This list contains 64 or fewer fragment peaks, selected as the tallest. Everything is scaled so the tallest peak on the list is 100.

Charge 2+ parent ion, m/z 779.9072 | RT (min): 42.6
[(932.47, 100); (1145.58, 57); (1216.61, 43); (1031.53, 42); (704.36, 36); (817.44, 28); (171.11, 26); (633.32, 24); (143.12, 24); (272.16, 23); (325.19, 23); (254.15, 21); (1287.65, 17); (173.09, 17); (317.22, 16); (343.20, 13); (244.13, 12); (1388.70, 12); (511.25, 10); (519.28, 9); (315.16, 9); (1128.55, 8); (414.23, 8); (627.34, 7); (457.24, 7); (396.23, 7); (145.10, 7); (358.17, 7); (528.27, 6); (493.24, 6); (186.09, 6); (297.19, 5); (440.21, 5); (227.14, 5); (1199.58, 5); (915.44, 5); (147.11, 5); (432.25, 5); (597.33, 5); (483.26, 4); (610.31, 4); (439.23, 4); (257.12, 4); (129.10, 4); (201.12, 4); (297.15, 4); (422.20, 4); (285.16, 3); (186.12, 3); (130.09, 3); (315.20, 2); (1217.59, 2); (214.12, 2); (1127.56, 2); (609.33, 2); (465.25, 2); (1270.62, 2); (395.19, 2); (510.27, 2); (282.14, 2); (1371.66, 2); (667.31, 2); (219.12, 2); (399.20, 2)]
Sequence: AVTAANVDLANSDGLK
Conf.: high, 99%
Monoisotopic mass: 1557.7999 Da | Mass error: -0.0 ppm | Intensity explained: 90% | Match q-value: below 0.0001 | Precursor neutral mass: 1557.800 Da | Termini: one end was not made by the enzyme
Identified fragments: 147.11 [y1]; 317.22 [y3]; 432.25 [y4]; 519.28 [y5]; 633.32 [y6]; 704.36 [y7]; 817.44 [y8]; 932.47 [y9]; 1031.53 [y10]; 1145.58 [y11]; 1216.61 [y12]; 1287.65 [y13]; 1388.70 [y14]; 171.11 [b2]; 272.16 [b3]; 343.20 [b4]; 414.23 [b5]; 528.27 [b6]; 627.34 [b7]; 1127.56 [b12]; 129.10 [y1-H2O]; 130.09 [y1-NH3]; 915.44 [y9-NH3]; 1128.55 [y11-NH3]; 1199.58 [y12-NH3]; 1270.62 [y13-NH3]; 1371.66 [y14-NH3]; 254.15 [b3-H2O]; 325.19 [b4-H2O]; 396.23 [b5-H2O]; 510.27 [b6-H2O]; 511.25 [b6-NH3]; 609.33 [b7-H2O]; 610.31 [b7-NH3]; 143.12 [a2]; 315.20 [a4]; 145.10 [TA-CO internal]; 173.09 [TA internal]; 186.09 [AN internal]; 186.12 [NV-CO internal]; 201.12 [VT internal]; 214.12 [NV internal]; 244.13 [TAA internal]; 257.12 [AAN internal]; 285.16 [ANV internal]; 358.17 [TAAN internal]

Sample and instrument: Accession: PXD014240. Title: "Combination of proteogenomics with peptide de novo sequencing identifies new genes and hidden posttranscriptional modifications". The origin of the sample is Sordaria macrospora. Experimental condition: strain: R19027 (wild type); genotype: wild type; genome: PRJNA391581; material: mycelium; time: 7 days; medium: BMM liquid medium; method: trypsin digestion, pH 8. Proteins were proteolysed with trypsin.